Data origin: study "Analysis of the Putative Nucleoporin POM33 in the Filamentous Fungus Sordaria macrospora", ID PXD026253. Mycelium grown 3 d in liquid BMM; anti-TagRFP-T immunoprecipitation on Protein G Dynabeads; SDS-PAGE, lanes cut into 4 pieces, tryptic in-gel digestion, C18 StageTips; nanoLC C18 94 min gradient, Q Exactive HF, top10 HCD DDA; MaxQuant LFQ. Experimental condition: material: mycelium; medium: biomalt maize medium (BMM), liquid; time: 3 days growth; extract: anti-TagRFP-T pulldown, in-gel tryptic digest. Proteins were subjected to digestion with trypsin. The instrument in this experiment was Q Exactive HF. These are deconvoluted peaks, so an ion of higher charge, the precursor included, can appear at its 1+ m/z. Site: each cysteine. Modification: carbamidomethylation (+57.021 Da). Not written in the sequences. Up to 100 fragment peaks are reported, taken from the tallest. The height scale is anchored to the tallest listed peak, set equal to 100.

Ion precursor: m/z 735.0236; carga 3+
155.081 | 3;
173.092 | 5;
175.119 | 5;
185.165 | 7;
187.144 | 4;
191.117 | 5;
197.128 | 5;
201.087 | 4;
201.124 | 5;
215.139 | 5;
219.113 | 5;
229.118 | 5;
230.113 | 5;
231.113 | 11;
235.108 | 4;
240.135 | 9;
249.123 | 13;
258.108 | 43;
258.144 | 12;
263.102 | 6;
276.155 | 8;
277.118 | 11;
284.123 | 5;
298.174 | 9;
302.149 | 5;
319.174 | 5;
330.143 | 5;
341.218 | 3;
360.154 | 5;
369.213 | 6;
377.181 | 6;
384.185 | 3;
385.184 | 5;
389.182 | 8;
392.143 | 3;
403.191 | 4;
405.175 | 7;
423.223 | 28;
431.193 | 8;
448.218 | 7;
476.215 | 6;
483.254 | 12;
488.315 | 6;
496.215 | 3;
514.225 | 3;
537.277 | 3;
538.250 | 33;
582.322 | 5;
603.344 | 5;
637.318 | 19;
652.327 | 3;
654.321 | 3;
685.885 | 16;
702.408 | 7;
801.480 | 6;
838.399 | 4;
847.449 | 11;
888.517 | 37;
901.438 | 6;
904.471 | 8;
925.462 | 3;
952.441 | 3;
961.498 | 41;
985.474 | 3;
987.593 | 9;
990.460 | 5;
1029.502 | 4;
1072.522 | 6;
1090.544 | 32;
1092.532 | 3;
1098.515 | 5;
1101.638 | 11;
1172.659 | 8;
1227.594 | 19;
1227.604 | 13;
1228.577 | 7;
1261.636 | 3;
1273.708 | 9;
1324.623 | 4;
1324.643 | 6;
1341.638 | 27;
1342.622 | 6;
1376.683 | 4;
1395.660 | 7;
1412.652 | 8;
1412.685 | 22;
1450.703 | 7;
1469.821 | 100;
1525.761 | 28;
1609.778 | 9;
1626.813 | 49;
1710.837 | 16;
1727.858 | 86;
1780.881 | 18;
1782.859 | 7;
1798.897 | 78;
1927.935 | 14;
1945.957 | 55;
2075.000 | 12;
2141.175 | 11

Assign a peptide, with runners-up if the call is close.
#1 GAEFATTLANHEGGPLVDFEK (confidence 99%)

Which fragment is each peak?
  276.155 y2
  423.223 y3
  538.250 y4
  637.318 y5
  847.449 y7
  904.471 y8
  961.498 y9
  1090.544 y10
  1227.604 y11
  1341.638 y12
  1412.685 y13
  1525.761 y14
  1626.813 y15
  1727.858 y16
  1798.897 y17
  1945.957 y18
  2075.000 y19
  258.108 b3
  405.175 b4
  476.215 b5
  1927.935 b19
  258.144 y2-H2O
  1072.522 y10-H2O
  1324.623 y12-NH3
  1395.660 y13-NH3
  1609.778 y15-NH3
  1710.837 y16-NH3
  1029.502 y19-NH3++
  230.113 a3
  377.181 a4
  448.218 a5
  155.081 internal GP
  173.092 internal AT
  187.144 internal TL-CO
  191.117 internal FA-CO
  197.128 internal TL-H2O
  201.087 internal AE
  215.139 internal TL
  219.113 internal FA
  235.108 internal DF-CO
  249.123 internal EF-CO
  263.102 internal DF
  277.118 internal EF
  392.143 internal DFE